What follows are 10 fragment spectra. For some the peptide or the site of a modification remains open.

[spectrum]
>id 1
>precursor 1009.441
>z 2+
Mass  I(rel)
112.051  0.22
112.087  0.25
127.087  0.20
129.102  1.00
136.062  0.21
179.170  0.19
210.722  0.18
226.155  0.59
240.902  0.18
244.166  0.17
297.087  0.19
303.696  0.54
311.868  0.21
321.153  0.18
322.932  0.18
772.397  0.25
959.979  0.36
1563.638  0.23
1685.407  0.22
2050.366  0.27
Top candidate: unassigned
Precursor neutral mass: 2016.867 Da

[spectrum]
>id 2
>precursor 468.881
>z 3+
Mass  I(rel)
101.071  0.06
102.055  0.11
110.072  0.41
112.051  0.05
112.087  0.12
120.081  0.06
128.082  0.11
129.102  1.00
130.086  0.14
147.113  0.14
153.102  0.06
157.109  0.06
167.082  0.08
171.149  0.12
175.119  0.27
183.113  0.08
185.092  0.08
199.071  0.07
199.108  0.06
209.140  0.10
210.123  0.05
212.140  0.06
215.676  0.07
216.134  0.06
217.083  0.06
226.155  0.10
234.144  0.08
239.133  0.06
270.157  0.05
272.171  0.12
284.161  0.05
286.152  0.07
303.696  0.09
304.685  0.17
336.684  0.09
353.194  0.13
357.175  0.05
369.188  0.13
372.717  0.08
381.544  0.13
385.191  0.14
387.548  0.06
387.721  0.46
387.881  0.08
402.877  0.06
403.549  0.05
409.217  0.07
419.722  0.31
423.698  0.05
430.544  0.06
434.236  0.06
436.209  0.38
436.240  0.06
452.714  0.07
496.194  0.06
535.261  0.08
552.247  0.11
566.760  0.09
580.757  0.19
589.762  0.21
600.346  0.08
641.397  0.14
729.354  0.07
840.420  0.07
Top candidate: no reliable match
Precursor neutral mass: 1403.621 Da

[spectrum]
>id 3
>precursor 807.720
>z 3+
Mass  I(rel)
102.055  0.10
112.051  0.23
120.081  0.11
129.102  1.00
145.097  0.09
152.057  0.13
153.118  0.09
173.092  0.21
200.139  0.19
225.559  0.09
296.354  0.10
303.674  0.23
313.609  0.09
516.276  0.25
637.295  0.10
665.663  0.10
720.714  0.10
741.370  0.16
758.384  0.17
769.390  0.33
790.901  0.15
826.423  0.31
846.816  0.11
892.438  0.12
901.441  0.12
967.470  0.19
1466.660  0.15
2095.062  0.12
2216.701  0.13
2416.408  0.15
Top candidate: no confident match
Precursor neutral mass: 2420.138 Da

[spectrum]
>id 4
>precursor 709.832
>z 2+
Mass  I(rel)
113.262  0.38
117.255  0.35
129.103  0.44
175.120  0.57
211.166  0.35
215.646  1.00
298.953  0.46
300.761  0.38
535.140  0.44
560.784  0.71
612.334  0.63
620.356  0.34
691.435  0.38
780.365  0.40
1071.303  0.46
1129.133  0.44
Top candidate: no peptide assigned
Precursor neutral mass: 1417.649 Da

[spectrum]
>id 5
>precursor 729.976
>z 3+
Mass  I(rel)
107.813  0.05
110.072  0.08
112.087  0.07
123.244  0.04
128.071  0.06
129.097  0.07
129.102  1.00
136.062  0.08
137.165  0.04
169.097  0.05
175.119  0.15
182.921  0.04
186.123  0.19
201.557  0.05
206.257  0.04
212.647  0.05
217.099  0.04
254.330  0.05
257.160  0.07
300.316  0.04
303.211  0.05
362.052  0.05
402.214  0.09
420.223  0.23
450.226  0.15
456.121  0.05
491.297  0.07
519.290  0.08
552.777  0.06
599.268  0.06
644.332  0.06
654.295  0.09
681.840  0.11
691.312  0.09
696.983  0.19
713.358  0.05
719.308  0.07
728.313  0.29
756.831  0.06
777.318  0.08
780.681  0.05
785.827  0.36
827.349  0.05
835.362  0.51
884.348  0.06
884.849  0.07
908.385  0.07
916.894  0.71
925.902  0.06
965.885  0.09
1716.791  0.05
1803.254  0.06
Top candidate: unknown
Precursor neutral mass: 2186.906 Da

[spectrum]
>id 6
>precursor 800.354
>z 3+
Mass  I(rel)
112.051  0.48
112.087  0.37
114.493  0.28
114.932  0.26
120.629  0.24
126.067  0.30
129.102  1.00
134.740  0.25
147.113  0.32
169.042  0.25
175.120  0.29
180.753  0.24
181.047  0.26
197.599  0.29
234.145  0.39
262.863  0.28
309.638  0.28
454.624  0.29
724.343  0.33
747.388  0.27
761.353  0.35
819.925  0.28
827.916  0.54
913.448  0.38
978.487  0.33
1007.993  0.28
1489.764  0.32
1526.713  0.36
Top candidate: no peptide assigned
Precursor neutral mass: 2398.040 Da

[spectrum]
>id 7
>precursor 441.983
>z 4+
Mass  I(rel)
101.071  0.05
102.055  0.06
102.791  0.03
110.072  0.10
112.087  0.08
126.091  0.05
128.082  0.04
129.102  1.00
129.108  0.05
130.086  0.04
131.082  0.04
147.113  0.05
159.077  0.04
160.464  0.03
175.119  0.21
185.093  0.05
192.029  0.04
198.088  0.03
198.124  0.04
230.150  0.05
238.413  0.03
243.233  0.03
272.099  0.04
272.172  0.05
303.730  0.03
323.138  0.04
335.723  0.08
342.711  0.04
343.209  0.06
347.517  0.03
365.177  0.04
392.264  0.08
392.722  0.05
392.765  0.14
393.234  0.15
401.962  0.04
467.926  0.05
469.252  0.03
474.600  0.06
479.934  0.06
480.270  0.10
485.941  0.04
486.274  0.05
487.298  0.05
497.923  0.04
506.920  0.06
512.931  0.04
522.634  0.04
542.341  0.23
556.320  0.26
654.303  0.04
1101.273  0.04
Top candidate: no confident match
Precursor neutral mass: 1763.903 Da

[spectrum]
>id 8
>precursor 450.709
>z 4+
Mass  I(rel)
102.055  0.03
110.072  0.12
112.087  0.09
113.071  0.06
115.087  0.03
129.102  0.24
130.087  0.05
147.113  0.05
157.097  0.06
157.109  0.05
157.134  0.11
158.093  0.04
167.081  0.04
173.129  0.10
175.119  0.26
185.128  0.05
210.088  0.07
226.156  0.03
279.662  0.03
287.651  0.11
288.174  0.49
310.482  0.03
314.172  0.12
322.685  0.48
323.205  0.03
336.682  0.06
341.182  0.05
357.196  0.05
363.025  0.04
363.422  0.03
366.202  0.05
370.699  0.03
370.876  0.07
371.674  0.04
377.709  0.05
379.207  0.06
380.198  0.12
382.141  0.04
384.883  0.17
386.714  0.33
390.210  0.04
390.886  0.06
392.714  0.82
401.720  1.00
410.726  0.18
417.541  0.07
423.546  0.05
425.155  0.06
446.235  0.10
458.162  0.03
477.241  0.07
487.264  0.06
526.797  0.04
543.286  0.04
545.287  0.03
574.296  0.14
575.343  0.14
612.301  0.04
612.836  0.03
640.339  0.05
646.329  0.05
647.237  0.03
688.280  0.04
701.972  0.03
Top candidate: unassigned
Precursor neutral mass: 1798.807 Da

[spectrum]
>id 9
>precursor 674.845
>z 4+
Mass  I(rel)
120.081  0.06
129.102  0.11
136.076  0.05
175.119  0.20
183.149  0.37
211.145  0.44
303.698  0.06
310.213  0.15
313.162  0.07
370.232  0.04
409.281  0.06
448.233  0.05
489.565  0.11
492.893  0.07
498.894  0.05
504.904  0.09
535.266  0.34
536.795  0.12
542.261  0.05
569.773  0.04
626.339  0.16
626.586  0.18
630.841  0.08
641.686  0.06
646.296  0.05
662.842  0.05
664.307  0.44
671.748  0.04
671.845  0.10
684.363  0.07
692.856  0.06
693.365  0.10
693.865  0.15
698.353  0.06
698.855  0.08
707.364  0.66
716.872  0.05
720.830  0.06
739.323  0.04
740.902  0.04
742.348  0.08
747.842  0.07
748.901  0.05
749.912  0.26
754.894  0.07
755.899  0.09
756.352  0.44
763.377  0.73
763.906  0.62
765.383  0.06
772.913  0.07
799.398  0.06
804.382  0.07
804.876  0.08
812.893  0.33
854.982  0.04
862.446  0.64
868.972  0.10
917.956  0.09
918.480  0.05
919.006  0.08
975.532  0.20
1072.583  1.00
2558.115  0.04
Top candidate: RS(+79.97)STVRKQDSSQAIPLVVESC(+57.02)IR
Confidence in the match: 0.45
Other contenders: RSS(+79.97)TVRKQDSSQAIPLVVESC(+57.02)IR, 0.35; RSST(+79.97)VRKQDSSQAIPLVVESC(+57.02)IR, 0.10; RSSTVRKQDS(+79.97)SQAIPLVVESC(+57.02)IR, 0.05
Source protein: SLIT-ROBO Rho GTPase-activating protein 2 (SRGAP2, O75044)
Position in protein: 491-513
Precursor neutral mass: 2695.351 Da
What each peak is, assuming the first: 175.119 = y1; 183.149 = int(IP-CO); 211.145 = int(IP); 310.213 = int(PLV); 313.162 = b3-H3PO4; 409.281 = int(PLVV); 448.233 = y3; 535.266 = y4; 536.795 = y9 2+; 542.261 = b14 3+; 569.773 = b9 2+; 646.296 = y5-H2O; 664.307 = y5; 671.845 = b12-H3PO4 2+; 707.364 = b13-H3PO4 2+; 720.830 = b12 2+; 747.842 = b13-NH3 2+; 756.352 = b13 2+; 763.377 = y6; 763.906 = b14-H3PO4 2+; 804.382 = b14-NH3 2+; 804.876 = b14-NH3 2+ isotope; 812.893 = b14 2+; 862.446 = y7; 868.972 = b16-H3PO4 2+; 917.956 = b16 2+; 975.532 = y8; 1072.583 = y9

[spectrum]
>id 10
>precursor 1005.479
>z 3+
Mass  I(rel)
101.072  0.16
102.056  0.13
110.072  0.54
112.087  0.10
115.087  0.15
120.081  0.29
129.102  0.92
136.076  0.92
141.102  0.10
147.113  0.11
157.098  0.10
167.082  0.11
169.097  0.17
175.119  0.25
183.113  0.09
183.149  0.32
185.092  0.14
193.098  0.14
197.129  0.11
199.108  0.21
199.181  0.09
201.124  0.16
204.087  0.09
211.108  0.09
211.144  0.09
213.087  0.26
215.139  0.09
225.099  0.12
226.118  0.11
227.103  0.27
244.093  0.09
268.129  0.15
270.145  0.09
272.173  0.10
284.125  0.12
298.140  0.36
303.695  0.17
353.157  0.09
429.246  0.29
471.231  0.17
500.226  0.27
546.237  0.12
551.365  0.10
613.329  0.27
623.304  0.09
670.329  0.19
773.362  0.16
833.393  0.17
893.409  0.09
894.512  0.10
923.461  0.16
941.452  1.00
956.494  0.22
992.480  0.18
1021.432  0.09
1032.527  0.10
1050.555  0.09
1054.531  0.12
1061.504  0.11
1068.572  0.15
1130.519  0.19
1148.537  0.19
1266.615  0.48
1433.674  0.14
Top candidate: unidentified
Precursor neutral mass: 3013.415 Da

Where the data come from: Taxon: Homo sapiens. MS/MS acquired on Q Exactive HF.